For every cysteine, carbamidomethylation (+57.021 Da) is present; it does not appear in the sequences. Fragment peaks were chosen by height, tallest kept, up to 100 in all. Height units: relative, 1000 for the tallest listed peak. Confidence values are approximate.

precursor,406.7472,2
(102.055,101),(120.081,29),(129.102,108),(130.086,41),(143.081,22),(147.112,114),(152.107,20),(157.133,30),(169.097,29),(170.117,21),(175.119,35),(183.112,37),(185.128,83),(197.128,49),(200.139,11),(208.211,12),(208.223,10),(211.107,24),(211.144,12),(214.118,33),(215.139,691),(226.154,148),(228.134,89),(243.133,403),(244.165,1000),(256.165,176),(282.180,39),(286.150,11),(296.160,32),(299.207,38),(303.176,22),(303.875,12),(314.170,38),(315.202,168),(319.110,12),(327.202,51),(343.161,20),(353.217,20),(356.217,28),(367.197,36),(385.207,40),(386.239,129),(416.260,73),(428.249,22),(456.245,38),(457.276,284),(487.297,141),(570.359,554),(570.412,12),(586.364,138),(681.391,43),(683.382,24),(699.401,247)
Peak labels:
147.112 y1
244.165 y2
315.202 y3
386.239 y4
457.276 y5
570.359 y6
699.401 y7
243.133 b2
356.217 b3
129.102 y1-H2O
130.086 y1-NH3
226.154 y2-H2O
681.391 y7-H2O
215.139 a2
143.081 int. AA
157.133 int. LA-CO
169.097 int. AP
185.128 int. LA
214.118 int. AAA
256.165 int. LAA
296.160 int. ELA-H2O
314.170 int. ELA
327.202 int. LAAA
385.207 int. ELAA
102.055 immonium E
Ranking:
1. LELAAAPK (prob. 99%)
Modifications: none
Bonds covered: 7 of 7
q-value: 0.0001
Taxon: Homo sapiens
Precursor neutral mass: 811.480 Da
Order not fixed by the main ion series: none

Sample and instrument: The biological source of the sample is Homo sapiens. Tissue homogenized, TCA precipitated, reduced/alkylated, Lys-C/trypsin in-solution digest, C18 SepPak desalting, high-pH reversed-phase prefractionation into 12 fractions; nano-LC C18 1 h gradient, Q Exactive HF, positive ESI, data-dependent Top12 HCD. The sample: material: right atrium biopsy; clinical group: mitral valve regurgitation; fraction: 3. The digestion used trypsin. Peptide fragmentation: HCD.